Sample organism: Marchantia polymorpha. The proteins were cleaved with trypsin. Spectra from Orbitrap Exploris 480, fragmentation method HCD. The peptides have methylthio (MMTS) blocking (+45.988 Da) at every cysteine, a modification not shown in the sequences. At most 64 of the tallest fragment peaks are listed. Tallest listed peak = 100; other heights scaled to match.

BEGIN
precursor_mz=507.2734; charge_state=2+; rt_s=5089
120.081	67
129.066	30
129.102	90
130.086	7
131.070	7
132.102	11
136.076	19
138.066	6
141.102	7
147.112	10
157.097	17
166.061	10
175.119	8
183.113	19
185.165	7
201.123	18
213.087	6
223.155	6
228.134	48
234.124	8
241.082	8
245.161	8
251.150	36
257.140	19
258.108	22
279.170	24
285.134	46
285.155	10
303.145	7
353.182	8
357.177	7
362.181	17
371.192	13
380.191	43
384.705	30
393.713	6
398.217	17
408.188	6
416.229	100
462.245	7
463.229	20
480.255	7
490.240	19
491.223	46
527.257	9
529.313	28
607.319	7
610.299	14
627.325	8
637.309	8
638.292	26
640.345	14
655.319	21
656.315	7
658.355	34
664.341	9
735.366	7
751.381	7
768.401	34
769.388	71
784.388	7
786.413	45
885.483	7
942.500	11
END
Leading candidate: AGVQEIHFL
Certainty: 99%
Next best: n/a
Mods: none
Formula: C47H72N12O13
Precursor mass error: -1.9 ppm
Cleavages seen: 8 of 8
Order not fixed by the main ion series: none
Marked peaks: 132.102 [y1], 279.170 [y2], 416.229 [y3], 529.313 [y4], 658.355 [y5], 786.413 [y6], 393.713 [y6(2+)], 885.483 [y7], 942.500 [y8], 129.066 [b2], 228.134 [b3], 398.217 [y3-H2O], 640.345 [y5-H2O], 768.401 [y6-H2O], 769.388 [y6-NH3], 384.705 [y6-H2O(2+)], 129.102 [int GV-CO], 157.097 [int GV], 223.155 [int IH-CO], 251.150 [int IH], 257.140 [int HF-CO], 258.108 [int QE], 285.134 [int HF], 285.155 [int GVQ], 353.182 [int QEI-H2O], 357.177 [int VQE], 362.181 [int EIH-H2O], 371.192 [int QEI], 380.191 [int EIH], 527.257 [int EIHF], 120.081 [imm. F]